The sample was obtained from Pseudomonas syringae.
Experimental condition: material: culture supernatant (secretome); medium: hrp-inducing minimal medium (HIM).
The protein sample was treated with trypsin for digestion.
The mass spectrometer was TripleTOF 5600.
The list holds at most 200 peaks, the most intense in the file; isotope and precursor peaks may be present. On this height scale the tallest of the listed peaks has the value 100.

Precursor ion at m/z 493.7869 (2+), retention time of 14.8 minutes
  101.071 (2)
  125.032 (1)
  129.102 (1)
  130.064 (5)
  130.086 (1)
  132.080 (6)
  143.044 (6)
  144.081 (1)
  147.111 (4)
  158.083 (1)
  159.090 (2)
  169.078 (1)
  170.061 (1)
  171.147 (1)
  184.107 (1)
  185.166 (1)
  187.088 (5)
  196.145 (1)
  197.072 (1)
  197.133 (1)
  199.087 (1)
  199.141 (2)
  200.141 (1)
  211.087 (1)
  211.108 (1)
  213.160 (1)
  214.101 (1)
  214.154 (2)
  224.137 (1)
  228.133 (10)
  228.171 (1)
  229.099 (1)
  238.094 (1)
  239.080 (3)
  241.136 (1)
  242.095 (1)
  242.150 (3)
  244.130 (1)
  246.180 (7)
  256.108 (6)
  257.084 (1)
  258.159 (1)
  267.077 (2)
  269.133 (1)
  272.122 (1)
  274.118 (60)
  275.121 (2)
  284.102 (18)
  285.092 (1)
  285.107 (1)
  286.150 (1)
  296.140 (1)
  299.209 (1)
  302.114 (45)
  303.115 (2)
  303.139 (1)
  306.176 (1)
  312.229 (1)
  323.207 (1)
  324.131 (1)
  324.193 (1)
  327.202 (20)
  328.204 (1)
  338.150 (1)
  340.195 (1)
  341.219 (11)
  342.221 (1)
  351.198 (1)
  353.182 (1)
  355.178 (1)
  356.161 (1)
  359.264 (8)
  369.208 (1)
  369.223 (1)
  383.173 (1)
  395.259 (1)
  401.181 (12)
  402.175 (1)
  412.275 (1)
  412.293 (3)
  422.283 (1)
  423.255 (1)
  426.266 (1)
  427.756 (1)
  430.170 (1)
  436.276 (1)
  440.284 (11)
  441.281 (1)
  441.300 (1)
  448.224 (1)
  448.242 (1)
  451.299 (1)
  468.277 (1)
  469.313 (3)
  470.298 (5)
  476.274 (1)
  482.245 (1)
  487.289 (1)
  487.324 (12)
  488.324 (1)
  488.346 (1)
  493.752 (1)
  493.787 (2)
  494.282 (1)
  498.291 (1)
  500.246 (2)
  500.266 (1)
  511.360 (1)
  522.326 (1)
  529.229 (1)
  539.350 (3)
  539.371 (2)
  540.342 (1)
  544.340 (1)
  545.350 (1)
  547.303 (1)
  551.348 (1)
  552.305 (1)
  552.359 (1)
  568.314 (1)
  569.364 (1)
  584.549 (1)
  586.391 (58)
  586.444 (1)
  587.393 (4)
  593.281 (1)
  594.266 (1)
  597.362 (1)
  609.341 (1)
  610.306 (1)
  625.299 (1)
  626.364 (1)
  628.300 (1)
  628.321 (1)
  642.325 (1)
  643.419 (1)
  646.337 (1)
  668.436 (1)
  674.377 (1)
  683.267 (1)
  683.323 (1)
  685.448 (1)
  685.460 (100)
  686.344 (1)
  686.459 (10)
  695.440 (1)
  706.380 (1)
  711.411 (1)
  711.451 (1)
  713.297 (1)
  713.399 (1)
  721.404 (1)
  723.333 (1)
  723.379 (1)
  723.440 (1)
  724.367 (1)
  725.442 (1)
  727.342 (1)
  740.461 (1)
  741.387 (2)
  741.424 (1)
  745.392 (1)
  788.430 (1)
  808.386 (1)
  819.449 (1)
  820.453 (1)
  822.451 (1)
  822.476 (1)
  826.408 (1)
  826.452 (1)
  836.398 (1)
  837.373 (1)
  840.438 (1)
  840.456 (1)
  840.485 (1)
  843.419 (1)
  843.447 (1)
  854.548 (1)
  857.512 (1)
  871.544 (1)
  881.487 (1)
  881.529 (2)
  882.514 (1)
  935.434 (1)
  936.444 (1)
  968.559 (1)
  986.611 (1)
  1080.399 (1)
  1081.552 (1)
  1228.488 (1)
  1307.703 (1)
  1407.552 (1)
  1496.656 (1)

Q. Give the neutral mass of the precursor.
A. 985.559 Da, i.e. (m/z − 1.00728) × 2.

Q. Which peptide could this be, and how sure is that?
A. DWVVQIVK
Confidence in the match: secure, 99%

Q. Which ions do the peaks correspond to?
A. y1 147.111, y2 246.180, y3 359.264, y4 487.324, y5 586.391, y6 685.460, y7 871.544, y7^2 436.276, b2 302.114, b3 401.181, b4 500.246, b5 628.300, b6 741.387, b7 840.456, y1-H2O 129.102, y1-NH3 130.086, y2-H2O 228.171, y4-H2O 469.313, y4-NH3 470.298, y5-NH3 569.364, y6-NH3 668.436, y7-NH3^2 427.756, b2-H2O 284.102, b3-H2O 383.173, b4-H2O 482.245, b5-H2O 610.306, b6-H2O 723.379, b6-NH3 724.367, b7-H2O 822.451, a2 274.118, a6 713.399, p^2 493.787, internal VV-CO 171.147, internal IV-CO 185.166, internal VV 199.141, internal IV 213.160, internal QI-CO 214.154, internal VQ 228.133, internal QI 242.150, internal VVQ 327.202, internal VQI 341.219, internal VVQI 440.284, Q immonium 101.071, W immonium 159.090, a2 isotope 275.121, b2-H2O isotope 285.107, b2 isotope 303.115, internal VVQ isotope 328.204, internal VQI isotope 342.221, y4 isotope 488.324, y5 isotope 587.393, y6 isotope 686.459

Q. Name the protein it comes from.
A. Transporter substrate-binding domain-containing protein (GIW73_16255, A0A9Q3X5B6), residues 295 to 302; it is shared, with other genes numbering 9.

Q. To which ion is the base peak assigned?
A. m/z 685.460 is y6: the last 6 residues (VVQIVK), charge 1+.

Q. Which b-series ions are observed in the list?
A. b2, b3, b4, b5, b6 and b7.